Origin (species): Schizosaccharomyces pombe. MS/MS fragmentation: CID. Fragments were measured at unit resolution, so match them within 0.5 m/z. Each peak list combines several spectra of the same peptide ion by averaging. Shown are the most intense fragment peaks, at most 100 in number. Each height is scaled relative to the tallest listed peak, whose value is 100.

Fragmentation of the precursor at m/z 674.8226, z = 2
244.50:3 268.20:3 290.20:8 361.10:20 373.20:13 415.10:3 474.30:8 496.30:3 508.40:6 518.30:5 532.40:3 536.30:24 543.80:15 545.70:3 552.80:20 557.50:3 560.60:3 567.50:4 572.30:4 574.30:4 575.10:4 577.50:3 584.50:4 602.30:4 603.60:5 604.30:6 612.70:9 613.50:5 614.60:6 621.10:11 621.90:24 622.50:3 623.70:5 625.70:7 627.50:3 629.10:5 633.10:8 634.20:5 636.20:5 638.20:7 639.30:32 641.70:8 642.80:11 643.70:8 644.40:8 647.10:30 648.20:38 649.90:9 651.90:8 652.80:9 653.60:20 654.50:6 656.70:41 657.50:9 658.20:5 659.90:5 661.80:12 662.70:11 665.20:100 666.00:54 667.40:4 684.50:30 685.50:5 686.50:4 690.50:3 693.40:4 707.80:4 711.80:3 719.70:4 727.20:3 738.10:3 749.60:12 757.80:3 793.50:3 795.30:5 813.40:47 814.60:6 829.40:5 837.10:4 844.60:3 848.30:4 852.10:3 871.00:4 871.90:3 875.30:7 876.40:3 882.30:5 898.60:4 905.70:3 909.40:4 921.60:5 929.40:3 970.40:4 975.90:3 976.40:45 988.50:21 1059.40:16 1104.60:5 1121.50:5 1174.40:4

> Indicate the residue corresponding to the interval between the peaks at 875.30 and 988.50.
Gap: 113.20 | Match: leucine or isoleucine (L/I) | Residue mass: 113.08

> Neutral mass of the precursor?
Take the m/z, subtract 1.00728, multiply what remains by 2, and you get 1347.631 Da.

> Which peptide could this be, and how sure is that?
DEQYEPLLADR
How sure: confident
Close rivals: -

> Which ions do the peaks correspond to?
290.20 is y2, 361.10 is y3, 474.30 is y4, 684.50 is y6, 813.40 is y7, 976.40 is y8, 1104.60 is y9, 552.80 is y9++, 373.20 is b3, 536.30 is b4, 665.20 is b5, 875.30 is b7, 988.50 is b8, 1059.40 is b9, 1174.40 is b10, 543.80 is y9-H2O++, 518.30 is b4-H2O, 647.10 is b5-H2O, 648.20 is b5-NH3, 970.40 is b8-H2O, 685.50 is y6 isotope, 814.60 is y7 isotope, 876.40 is b7 isotope